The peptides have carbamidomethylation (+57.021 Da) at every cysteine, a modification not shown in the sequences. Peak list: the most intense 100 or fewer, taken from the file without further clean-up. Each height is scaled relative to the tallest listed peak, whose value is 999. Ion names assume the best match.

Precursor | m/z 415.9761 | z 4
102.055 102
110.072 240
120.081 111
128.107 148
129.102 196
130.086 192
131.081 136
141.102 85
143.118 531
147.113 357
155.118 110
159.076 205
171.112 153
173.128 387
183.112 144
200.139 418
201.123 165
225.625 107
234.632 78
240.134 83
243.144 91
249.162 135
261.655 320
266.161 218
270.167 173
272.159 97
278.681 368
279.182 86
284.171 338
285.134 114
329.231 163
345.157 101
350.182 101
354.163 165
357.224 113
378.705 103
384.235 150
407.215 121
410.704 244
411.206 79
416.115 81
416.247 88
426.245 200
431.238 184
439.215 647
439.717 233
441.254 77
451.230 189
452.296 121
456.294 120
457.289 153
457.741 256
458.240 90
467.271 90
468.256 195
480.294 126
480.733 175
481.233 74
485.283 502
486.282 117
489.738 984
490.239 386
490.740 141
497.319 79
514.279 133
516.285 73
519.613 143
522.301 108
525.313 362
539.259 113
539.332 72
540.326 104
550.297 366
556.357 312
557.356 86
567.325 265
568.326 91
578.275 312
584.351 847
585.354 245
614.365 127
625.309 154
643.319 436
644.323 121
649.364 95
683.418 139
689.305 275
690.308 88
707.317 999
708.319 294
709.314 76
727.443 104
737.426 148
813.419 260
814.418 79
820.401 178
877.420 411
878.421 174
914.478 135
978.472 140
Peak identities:
mz,ion
707.32,y5
489.74,y8^2+
584.35,b5
439.22,y7^2+
143.12,int. GI-CO
485.28,b4
643.32,y5-CH4SO
200.14,a2
877.42,y7
173.13,int. TV-CO
490.24,y8^2+ isotope
147.11,y1
284.17,y2
556.36,a5
578.28,y4
708.32,y5 isotope
689.31,y5-H2O
567.33,b5-NH3
813.42,y7-CH4SO
457.74,y8-CH4SO^2+
585.35,b5 isotope
410.70,y6^2+
110.07,immonium H
439.72,y7^2+ isotope
266.16,y2-H2O
159.08,int. TG
129.10,y1-H2O
468.26,b4-NH3
130.09,y1-NH3
431.24,y3
820.40,y6
480.73,y8-H2O^2+
878.42,y7 isotope
201.12,int. TV
354.16,y5^2+
171.11,int. GI
457.29,a4
384.24,b3
183.11,int. TV-H2O
490.74,y8^2+ 2nd isotope
978.47,y8
683.42,b6
131.08,int. TG-CO
914.48,y8-CH4SO
514.28,y4-CH4SO
407.22,y7-CH4SO^2+
644.32,y5-CH4SO isotope
456.29,int. RTVV
486.28,b4 isotope
285.13,int. FH
357.22,int. RTV
120.08,immonium F
378.71,y6-CH4SO^2+
102.06,immonium E
345.16,y5-H2O^2+
272.16,int. TGI
243.14,b4^2+
568.33,b5-NH3 isotope
458.24,y8-CH4SO^2+ isotope
467.27,b4-H2O
690.31,y5-H2O isotope
557.36,a5 isotope
411.21,y6^2+ isotope
814.42,y7-CH4SO isotope
234.63,b4-NH3^2+
481.23,y8-H2O^2+ isotope
516.29,y13^3+
Ranked matches:
1. NIRTVVTGIEM[Oxidation]FHK - 99%
PTMs: oxidation on M11
Molecular formula: C73H121N21O21S
Monoisotopic mass: 1659.8767 Da
Precursor error: -0.8 ppm
Bond coverage: 12 of 13
From protein: Elongation factor Tu, mitochondrial (TUFM, P49411)
Position in protein: 301-314
Order not fixed by the main ion series: I2-R3

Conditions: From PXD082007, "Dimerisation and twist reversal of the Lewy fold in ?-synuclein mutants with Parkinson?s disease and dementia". The sample is from Homo sapiens. Experimental condition: material: brain; extract: sarkosyl-insoluble fraction; clinical group: Parkinson's disease; method: label-free LC-MS/MS, Q Exactive Plus. Protein cleavage by trypsin. Fragmentation mode: HCD.